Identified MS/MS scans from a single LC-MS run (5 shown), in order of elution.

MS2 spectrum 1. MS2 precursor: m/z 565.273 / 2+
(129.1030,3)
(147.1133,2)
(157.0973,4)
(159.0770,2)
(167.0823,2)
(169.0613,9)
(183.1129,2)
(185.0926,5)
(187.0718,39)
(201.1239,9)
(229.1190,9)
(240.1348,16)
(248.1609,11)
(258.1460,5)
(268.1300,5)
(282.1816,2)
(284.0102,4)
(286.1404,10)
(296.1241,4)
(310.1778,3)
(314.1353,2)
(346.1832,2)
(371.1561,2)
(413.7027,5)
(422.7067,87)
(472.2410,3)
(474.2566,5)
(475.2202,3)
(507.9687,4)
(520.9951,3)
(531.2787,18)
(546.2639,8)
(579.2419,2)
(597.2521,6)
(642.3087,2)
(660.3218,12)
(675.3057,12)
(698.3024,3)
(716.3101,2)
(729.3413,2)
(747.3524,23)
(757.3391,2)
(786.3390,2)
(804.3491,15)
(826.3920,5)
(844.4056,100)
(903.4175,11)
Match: EGVPSEGPETK
Chance of being right: 99%
Modifications: none; Chemical formula: C47H76N12O20; Observed mass: 1128.531 Da; Order taken from the database: E1-G2, P8-E9
Explained peaks:
- y1-18, 129.1030
- y1, 147.1133
- int. GV, 157.0973
- a2, 159.0770
- int. PS-18, 167.0823
- b2-18, 169.0613
- int. PS, 185.0926
- b2, 187.0718
- y2, 248.1609
- a3, 258.1460
- b3-18, 268.1300
- b3, 286.1404
- int. PSE-18, 296.1241
- int. PSE, 314.1353
- int. PSEG, 371.1561
- y8-18^2, 413.7027
- y8^2, 422.7067
- y9^2, 472.2410
- y4, 474.2566
- y5, 531.2787
- int. PSEGPE, 597.2521
- y6-18, 642.3087
- y6, 660.3218
- y7-18, 729.3413
- y7, 747.3524
- y8-18, 826.3920
- y8, 844.4056

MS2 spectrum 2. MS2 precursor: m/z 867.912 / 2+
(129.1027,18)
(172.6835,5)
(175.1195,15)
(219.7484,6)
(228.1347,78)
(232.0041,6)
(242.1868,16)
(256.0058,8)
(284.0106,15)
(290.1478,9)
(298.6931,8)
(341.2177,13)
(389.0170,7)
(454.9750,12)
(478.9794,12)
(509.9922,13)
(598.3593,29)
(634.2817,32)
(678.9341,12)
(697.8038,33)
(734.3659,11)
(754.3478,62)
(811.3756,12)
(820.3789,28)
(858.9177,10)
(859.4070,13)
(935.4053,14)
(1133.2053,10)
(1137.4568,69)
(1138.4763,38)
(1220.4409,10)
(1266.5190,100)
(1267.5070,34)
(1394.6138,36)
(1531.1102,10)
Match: LNLKESDDSVNTEDR
Chance of being right: 99%
Modifications: none; Chemical formula: C69H115N21O31; Observed mass: 1733.809 Da; Order taken from the database: S6-D7, S9-V10, N11-E13
Explained peaks:
- y1, 175.1195
- b2, 228.1347
- int. LK, 242.1868
- y2, 290.1478
- b3, 341.2177
- b5, 598.3593
- y5, 634.2817
- y12^2, 697.8038
- y13^2, 754.3478
- y14^2, 811.3756
- y7, 820.3789
- precursor-18^2, 858.9177
- precursor-17^2, 859.4070
- y8, 935.4053
- y10, 1137.4568
- y11, 1266.5190
- y12, 1394.6138

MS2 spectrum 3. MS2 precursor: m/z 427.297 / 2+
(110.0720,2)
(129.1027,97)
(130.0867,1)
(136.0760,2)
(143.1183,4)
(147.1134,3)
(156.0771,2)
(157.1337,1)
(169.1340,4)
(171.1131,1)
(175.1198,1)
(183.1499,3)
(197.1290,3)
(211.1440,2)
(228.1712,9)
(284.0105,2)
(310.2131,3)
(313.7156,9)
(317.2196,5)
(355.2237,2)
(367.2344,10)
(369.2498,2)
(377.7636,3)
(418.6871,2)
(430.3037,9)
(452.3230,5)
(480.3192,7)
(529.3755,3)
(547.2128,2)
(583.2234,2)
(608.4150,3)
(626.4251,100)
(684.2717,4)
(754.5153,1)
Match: VKPVLGIK
Chance of being right: 99%
Modifications: none; Chemical formula: C41H76N10O9; Observed mass: 852.579 Da; Order taken from the database: G6-I7
Explained peaks:
- y1-18, 129.1027
- y1-17, 130.0867
- int. LG-28, 143.1183
- y1, 147.1134
- int. PV-28, 169.1340
- int. LG, 171.1131
- int. PV, 197.1290
- b2-17, 211.1440
- b2, 228.1712
- int. PVL, 310.2131
- y6^2, 313.7156
- y3, 317.2196
- int. PVLG, 367.2344
- y7-17^2, 369.2498
- y7^2, 377.7636
- y4, 430.3037
- int. PVLGI, 480.3192
- y5, 529.3755
- y6, 626.4251
- y7, 754.5153

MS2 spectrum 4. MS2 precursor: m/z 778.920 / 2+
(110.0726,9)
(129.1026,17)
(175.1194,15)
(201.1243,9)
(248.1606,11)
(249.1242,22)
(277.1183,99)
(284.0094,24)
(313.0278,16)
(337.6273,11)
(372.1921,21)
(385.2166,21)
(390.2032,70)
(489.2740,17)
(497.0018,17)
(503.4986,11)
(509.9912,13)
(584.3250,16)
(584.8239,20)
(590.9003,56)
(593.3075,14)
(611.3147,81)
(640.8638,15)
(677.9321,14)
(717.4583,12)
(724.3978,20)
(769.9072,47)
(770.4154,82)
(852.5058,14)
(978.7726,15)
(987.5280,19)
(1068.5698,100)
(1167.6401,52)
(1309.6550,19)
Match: EFLVSEKLPEHTK
Chance of being right: 99%
Modifications: none; Chemical formula: C71H113N17O22; Observed mass: 1555.825 Da; Order taken from the database: E1-F2, S5-K7, P9-E10, T12-K13
Explained peaks:
- imm. H, 110.0726
- y1-18, 129.1026
- y2, 248.1606
- a2, 249.1242
- b2, 277.1183
- b3-18, 372.1921
- y3, 385.2166
- b3, 390.2032
- b4, 489.2740
- y10^2, 584.3250
- y10^2 M+1, 584.8239
- y5-18, 593.3075
- y5, 611.3147
- y11^2, 640.8638
- y6, 724.3978
- precursor-18^2, 769.9072
- precursor-17^2, 770.4154
- y9, 1068.5698
- y10, 1167.6401

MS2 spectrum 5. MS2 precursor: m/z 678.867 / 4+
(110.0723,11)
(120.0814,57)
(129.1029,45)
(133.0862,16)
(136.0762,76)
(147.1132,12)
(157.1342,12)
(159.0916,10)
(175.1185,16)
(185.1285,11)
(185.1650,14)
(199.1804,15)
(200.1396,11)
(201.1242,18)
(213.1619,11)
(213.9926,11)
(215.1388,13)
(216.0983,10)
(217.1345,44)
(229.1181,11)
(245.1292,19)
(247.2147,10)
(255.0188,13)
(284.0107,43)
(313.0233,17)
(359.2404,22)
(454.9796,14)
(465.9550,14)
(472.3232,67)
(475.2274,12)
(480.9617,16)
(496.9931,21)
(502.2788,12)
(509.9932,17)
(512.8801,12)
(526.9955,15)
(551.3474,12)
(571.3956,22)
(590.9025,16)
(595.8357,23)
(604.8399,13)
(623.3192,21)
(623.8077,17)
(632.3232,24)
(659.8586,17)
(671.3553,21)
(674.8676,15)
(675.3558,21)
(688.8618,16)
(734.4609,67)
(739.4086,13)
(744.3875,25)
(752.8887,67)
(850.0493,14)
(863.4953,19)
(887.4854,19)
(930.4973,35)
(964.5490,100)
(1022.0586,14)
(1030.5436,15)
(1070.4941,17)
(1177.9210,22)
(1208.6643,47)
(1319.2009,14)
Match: KDKNQTYNLTGLQPFTEYVIALR
Chance of being right: 90%
Modifications: none; Chemical formula: C123H194N32O37; Observed mass: 2711.439 Da; Order taken from the database: K1-G11, P14-F15, A21-L22
Explained peaks:
- imm. F, 120.0814
- imm. Y, 136.0762
- int. IA-28, 157.1342
- y1, 175.1185
- int. IA, 185.1285
- int. VI-28, 185.1650
- int. VI, 213.1619
- int. LT, 215.1388
- int. PF-28, 217.1345
- int. PF, 245.1292
- y3, 359.2404
- y4, 472.3232
- y5, 571.3956
- y10-18^2, 595.8357
- y10^2, 604.8399
- b11-18^2, 623.3192
- b11-17^2, 623.8077
- b11^2, 632.3232
- y11-18^2, 659.8586
- b12^2, 688.8618
- y6, 734.4609
- b13-17^2, 744.3875
- b13^2, 752.8887
- y7, 863.4953
- y8, 964.5490
- y10, 1208.6643

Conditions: The sample originates from Homo sapiens. Proteolysis was carried out with trypsin. How were the ions fragmented? By HCD.